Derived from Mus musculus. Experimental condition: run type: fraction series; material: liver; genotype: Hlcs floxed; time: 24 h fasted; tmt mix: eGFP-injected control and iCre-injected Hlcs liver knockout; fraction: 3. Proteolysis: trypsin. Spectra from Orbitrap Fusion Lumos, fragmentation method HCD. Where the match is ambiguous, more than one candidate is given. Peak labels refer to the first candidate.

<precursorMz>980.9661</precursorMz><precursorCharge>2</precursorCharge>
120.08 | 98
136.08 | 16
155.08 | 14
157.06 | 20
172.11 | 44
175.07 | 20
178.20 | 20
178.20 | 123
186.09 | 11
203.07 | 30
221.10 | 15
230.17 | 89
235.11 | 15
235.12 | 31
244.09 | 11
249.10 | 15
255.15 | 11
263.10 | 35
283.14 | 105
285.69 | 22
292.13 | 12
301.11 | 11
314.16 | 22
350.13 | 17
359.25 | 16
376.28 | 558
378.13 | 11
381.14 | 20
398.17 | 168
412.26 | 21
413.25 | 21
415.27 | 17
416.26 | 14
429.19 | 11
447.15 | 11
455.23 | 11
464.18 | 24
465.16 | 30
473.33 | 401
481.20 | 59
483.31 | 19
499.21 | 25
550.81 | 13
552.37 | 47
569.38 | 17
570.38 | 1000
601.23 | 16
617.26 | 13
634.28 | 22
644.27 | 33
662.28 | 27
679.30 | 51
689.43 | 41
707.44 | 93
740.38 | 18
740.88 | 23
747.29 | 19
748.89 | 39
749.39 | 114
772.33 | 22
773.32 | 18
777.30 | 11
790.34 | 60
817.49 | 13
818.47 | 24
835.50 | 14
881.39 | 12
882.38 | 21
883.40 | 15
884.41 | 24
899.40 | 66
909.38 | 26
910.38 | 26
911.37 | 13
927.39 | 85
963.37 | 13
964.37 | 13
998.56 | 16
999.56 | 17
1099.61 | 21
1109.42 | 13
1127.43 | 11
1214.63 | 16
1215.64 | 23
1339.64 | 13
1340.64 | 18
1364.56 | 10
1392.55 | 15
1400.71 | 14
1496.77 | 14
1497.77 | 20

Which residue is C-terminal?
Lysine (K).

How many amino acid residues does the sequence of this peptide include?
The peptide is 15 residues long.

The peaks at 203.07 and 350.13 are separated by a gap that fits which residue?
Gap: 147.06 | Match: phenylalanine (F) | Residue mass: 147.07

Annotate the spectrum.
ion	m/z
y3	570.38
y1	376.28
y2	473.33
int(DPGQ)	398.17
int(PGQ)	283.14
imm(F)	120.08
y4	707.44
cleaved tag	230.17
y3-H2O	552.37
y4-H2O	689.43
y11^2+	748.89
int(DF)	263.10
int(HP)	235.12
b2	203.07
b4	465.16
int(PGQDTY)	662.28
int(PGQDT)	499.21
y5-NH3	818.47
y8 isotope	1215.64
y7	1099.61
y11 isotope	1497.77
a2	175.07
b7	747.29
b3	350.13
y6 isotope	999.56
imm(Y)	136.08
y1-NH3	359.25
y8	1214.63
y6	998.56
b6-H2O	601.23
int(DF-CO)	235.11
y5	835.50
y11	1496.77
int(PG)	155.08
b9 isotope	964.37
b9	963.37
int(YQ)	292.13
b4-H2O	447.15
int(YQH)	429.19
int(QD)	244.09
int(GQD)	301.11
int(DFD)	378.13
int(GQ)	186.09

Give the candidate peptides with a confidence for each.
SDFDPGQDTYQHPPK[TMT6plex] (confidence 0.99)